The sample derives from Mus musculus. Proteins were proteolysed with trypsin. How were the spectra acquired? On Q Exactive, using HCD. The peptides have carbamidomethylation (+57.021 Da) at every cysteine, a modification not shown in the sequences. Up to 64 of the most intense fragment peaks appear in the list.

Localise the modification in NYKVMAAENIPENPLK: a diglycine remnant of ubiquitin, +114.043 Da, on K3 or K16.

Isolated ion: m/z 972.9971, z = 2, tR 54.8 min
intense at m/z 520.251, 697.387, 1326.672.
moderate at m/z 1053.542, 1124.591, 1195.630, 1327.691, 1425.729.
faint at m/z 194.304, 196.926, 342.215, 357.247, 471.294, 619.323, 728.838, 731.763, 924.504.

Localized to K3: NYK[GG]VMAAENIPENPLK. Supporting ion data: b3 at 520.251, y6 at 697.387 and y12 at 1326.672. Fit: K3, not K16.

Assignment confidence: confident
Fragment matches:
m/z 357.247: y3 +PLK
m/z 471.294: y4 +N
m/z 697.387: y6 +PE
m/z 924.504: y8 +NI
m/z 1053.542: y9 +E
m/z 1124.591: y10 +A
m/z 1195.630: y11 +A
m/z 1326.672: y12 +M
m/z 1425.729: y13 +V
m/z 520.251: b3 +NYK[GG]
m/z 619.323: b4 +V
m/z 728.838: b12-18(2+)
m/z 342.215: int K[GG]V